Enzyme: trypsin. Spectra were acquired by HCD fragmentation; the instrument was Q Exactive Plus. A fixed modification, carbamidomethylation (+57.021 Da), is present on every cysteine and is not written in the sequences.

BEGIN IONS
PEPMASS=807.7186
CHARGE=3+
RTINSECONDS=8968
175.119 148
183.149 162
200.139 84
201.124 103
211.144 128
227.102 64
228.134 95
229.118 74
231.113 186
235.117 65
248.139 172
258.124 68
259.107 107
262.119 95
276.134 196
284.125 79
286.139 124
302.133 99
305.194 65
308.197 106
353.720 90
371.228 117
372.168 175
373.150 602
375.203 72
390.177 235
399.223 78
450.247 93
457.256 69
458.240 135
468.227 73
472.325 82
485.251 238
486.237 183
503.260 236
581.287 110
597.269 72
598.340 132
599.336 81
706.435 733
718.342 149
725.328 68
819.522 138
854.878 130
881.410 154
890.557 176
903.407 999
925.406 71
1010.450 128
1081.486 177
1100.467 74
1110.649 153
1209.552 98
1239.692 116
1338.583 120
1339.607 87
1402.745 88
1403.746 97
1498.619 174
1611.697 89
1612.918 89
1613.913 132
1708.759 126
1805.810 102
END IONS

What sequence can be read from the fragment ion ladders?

Precursor m/z 807.7186, charge 3+, neutral mass 2420.134 Da.

The y ions, taken from the C-terminus, build up from water plus a proton (19.018):
y1 175.119: +156.101 = R
y3 450.247: +275.128 = a gap, perhaps F + Q, or K + M(+15.99)
y4 581.287: +131.040 = M
y5 718.342: +137.055 = H
y6 881.410: +163.068 = Y
y7 1010.450: +129.040 = E
y8 1081.486: +71.036 = A
y9 1209.552: +128.066 = Q
y10 1338.583: +129.031 = E
y11 1498.619: +160.036 = C(+57.02)
y12 1611.697: +113.078 = L/I
y13 1708.759: +97.062 = P
y14 1805.810: +97.051 = P
Taking the last y ion from MH+ leaves 615.33 = unidentified residues

b series, N-terminal end first, starting from the mass of a proton (1.007):
b2 276.134: +275.127 = a gap, perhaps F + Q, or K + M(+15.99)
b3 390.177: +114.043 = N
b4 503.260: +113.083 = L/I

b 503.260 plus y 1805.810 differs from the neutral mass plus two protons by 113.08 = L/I

Partial sequence: [gap 275.127]NLLPPLCEQAEYHM[gap 275.128]R. Read L as L or I.

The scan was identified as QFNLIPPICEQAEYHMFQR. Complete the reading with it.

275.127: QF, 275.127 by calculation
275.128: FQ, 275.127 by calculation
Its calculated mass is 2420.141 Da, and the precursor gives 2420.134.

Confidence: 0.99
Ion assignments: y1 175.119 | y3 450.247 | y4 581.287 | y5 718.342 | y6 881.410 | y7 1010.450 | y8 1081.486 | y9 1209.552 | y10 1338.583 | y11 1498.619 | y12 1611.697 | y13 1708.759 | y13²⁺ 854.878 | y14 1805.810 | y14²⁺ 903.407 | b2 276.134 | b3 390.177 | b4 503.260 | b2-H2O 258.124 | b2-NH3 259.107 | b3-H2O 372.168 | b3-NH3 373.150 | b4-H2O 485.251 | b4-NH3 486.237 | b5-H2O 598.340 | a2 248.139 | internal-IP-CO 183.149 | internal-NL-CO 200.139 | internal-IP 211.144 | internal-NL 228.134 | internal-FN 262.119 | internal-IPP 308.197 | internal-FNL 375.203 | internal-PPIC 468.227 | internal-PPICE 597.269 | internal-PPICEQ 725.328